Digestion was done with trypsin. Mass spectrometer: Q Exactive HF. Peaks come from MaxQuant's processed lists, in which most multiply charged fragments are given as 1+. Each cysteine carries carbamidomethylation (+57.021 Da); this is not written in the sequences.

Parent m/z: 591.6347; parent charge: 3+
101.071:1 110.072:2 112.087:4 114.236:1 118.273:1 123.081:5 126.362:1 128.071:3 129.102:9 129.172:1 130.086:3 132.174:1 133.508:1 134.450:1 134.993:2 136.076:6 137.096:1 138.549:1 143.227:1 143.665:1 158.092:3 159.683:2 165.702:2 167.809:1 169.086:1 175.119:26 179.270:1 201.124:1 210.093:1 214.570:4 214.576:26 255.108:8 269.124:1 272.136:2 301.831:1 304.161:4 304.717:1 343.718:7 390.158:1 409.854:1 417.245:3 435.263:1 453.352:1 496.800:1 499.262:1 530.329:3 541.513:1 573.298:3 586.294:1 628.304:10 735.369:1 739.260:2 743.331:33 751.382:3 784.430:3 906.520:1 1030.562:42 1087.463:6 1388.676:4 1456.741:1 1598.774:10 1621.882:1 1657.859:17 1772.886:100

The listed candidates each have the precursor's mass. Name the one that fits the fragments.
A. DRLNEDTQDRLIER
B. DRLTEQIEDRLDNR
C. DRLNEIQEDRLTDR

A (DRLNEDTQDRLIER).

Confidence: firm
Assignments:
175.119: y1
304.161: y2
417.245: y3
530.329: y4
343.718: y5++
1030.562: y8
573.298: y9++
1388.676: y11
751.382: y12++
1657.859: y13
272.136: b2
499.262: b4
628.304: b5
743.331: b6
1087.463: b9
735.369: b12++
1598.774: b13
158.092: y1-NH3
784.430: y6-NH3
255.108: b2-NH3
1772.886: precursor
101.071: Q immonium
112.087: R-NH3 immonium